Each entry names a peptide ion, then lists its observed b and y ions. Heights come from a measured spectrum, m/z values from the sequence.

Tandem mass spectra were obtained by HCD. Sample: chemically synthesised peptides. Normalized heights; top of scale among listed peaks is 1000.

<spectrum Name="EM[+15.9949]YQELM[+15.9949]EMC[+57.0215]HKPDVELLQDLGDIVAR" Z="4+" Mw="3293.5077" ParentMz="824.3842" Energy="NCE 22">
<moz>175.119 246.156 277.085 345.224 458.309 493.767 573.336 630.357 732.642 743.441 770.337 813.023 851.365 858.468 889.060 986.527 1006.817 1041.917 1098.459 1155.001 1219.031 1276.544</moz>
<rel>29 43 41 165 102 179 194 1000 103 202 195 264 534 476 160 239 101 99 128 172 50 288</rel>
<annotation>"y1+" "y2+" "b2+" "y3+" "y4+" "y9++" "y5+" "y6+" "b17+++" "y7+" "b18+++" "b19+++" "b20+++" "y8+" "b21+++" "y9+" "y25+++" "b16++" "b17++" "b18++" "b19++" "b20++"</annotation>
</spectrum>

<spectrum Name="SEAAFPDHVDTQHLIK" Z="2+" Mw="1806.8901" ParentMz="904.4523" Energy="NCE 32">
<moz>147.113 217.082 260.197 288.119 359.156 373.281 506.225 510.340 545.804 603.317 638.398 651.844 718.304 718.315 725.378 739.446 774.857 796.415 831.400 854.473 855.363 953.541 954.432 1069.458 1090.600 1170.506 1205.627 1298.565 1302.680 1435.624 1449.749 1520.786</moz>
<rel>89 343 170 949 711 125 107 126 166 43 27 525 460 460 294 183 276 129 118 259 29 139 53 92 214 25 106 269 1000 57 122 39</rel>
<annotation>"y1+" "b2+" "y2+" "b3+" "b4+" "y3+" "b5+" "y4+" "y9++" "y10++" "y5+" "y11++" "b7+" "b13++" "y12++" "y6+" "b14++" "y14++" "b15++" "y7+" "b8+" "y8+" "b9+" "b10+" "y9+" "b11+" "y10+" "b12+" "y11+" "b13+" "y12+" "y13+"</annotation>
</spectrum>

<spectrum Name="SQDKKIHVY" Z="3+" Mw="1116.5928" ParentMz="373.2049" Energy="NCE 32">
<moz>182.081 216.098 281.150 331.125 418.208 419.233 451.758 468.767 515.788 531.293 587.315 659.388 700.399 837.458</moz>
<rel>1000 409 266 170 212 340 90 21 18 93 49 141 33 22</rel>
<annotation>"y1+" "b2+" "y2+" "b3+" "y3+" "b7++" "y7++" "b8++" "y8++" "y4+" "b5+" "y5+" "b6+" "b7+"</annotation>
</spectrum>

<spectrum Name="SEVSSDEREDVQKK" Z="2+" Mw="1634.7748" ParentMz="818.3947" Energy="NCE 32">
<moz>147.113 217.082 275.208 502.335 516.278 710.357 1134.455 1233.523 1320.639 1361.582 1489.677</moz>
<rel>263 774 560 330 342 360 549 448 537 1000 463</rel>
<annotation>"y1+" "b2+" "y2+" "y4+" "y8++" "y12++" "b10+" "b11+" "y11+" "b12+" "b13+"</annotation>
</spectrum>

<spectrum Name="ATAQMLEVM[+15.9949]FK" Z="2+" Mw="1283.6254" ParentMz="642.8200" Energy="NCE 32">
<moz>147.113 173.092 244.129 294.181 372.188 391.709 441.217 457.230 503.228 521.259 540.285 616.312 669.328 745.355 782.412 913.452 1041.511 1112.548</moz>
<rel>102 532 31 234 195 45 493 29 86 28 515 26 628 11 906 1000 208 232</rel>
<annotation>"y1+" "b2+" "b3+" "y2+" "b4+" "y6++" "y3+" "y7++" "b5+" "y8++" "y4+" "b6+" "y5+" "b7+" "y6+" "y7+" "y8+" "y9+"</annotation>
</spectrum>

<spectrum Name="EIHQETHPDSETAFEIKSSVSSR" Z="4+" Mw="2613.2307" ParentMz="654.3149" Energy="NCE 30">
<moz>175.119 243.134 349.183 375.709 380.193 432.251 438.204 448.251 508.251 535.283 570.306 580.620 605.825 622.315 637.294 656.349 659.989 702.805 703.003 738.323 745.689 750.410 764.386 791.375 811.858 821.900 863.495 870.426 875.401 876.379 992.537 1139.605</moz>
<rel>31 20 43 148 117 159 26 62 22 166 50 480 26 1000 62 60 73 68 68 213 174 366 166 270 107 148 83 398 85 281 52 51</rel>
<annotation>"y1+" "b2+" "y3+" "y7++" "b3+" "y8++" "b7++" "y4+" "b4+" "y5+" "y10++" "y16+++" "y11++" "y6+" "b5+" "y12++" "y18+++" "b12++" "y19+++" "b13++" "y20+++" "y7+" "y14++" "y21+++" "b14++" "y15++" "y8+" "y16++" "b7+" "b15++" "y9+" "y10+"</annotation>
</spectrum>

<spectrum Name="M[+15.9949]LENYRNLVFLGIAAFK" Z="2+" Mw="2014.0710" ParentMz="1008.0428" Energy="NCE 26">
<moz>147.113 294.181 365.218 436.255 575.290 606.361 648.824 705.366 719.445 733.877 790.419 813.462 825.937 861.456 866.513 1149.572 1296.641 1409.725 1466.746 1579.830 1650.867 1721.904 1868.973</moz>
<rel>222 709 501 641 142 319 372 212 200 1000 255 308 427 224 354 692 162 220 136 190 222 238 140</rel>
<annotation>"y1+" "y2+" "y3+" "y4+" "b9++" "y6+" "b10++" "b11++" "y7+" "b12++" "b13++" "y14++" "b14++" "b15++" "y8+" "b9+" "b10+" "b11+" "b12+" "b13+" "b14+" "b15+" "b16+"</annotation>
</spectrum>

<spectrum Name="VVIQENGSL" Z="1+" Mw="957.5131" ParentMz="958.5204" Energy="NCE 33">
<moz>132.102 199.144 219.134 276.155 312.228 390.198 440.287 519.241 569.329 647.299 683.372 740.394 760.384 827.426</moz>
<rel>43 1000 82 46 289 57 163 55 155 86 33 28 15 19</rel>
<annotation>"y1+" "b2+" "y2+" "y3+" "b3+" "y4+" "b4+" "y5+" "b5+" "y6+" "b6+" "b7+" "y7+" "b8+"</annotation>
</spectrum>